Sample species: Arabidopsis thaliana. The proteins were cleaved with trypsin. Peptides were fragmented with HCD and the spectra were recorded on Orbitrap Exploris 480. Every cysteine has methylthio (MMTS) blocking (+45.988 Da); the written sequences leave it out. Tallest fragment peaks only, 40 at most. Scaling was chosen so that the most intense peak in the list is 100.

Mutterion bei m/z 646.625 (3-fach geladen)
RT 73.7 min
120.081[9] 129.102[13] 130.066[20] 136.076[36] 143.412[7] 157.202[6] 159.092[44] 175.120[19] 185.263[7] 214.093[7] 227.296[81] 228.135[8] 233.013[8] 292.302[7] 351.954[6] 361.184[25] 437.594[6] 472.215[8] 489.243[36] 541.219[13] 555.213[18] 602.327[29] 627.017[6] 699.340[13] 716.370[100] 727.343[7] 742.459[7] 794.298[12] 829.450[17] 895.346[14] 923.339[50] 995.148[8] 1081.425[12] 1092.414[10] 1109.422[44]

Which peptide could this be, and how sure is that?
* YDDRDEEWINLQGER [99%]

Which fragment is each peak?
imm Y (136.076), imm W (159.092), y1 (175.120), int. IN (228.135), y3 (361.184), y4-NH3 (472.215), y4 (489.243), b8^2+ (555.213), y5 (602.327), y6-NH3 (699.340), y6 (716.370), b6 (794.298), y7 (829.450), a7 (895.346), b7 (923.339), a8 (1081.425), b8 (1109.422)

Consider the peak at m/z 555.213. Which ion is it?
The ion at m/z 555.213 is b8^2+, corresponding to the first 8 residues (YDDRDEEW), charge 2+.

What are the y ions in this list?
y1, y3, y4, y5, y6 and y7.

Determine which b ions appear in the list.
b6, b7 and b8.

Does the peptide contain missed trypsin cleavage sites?
1 missed: after R4.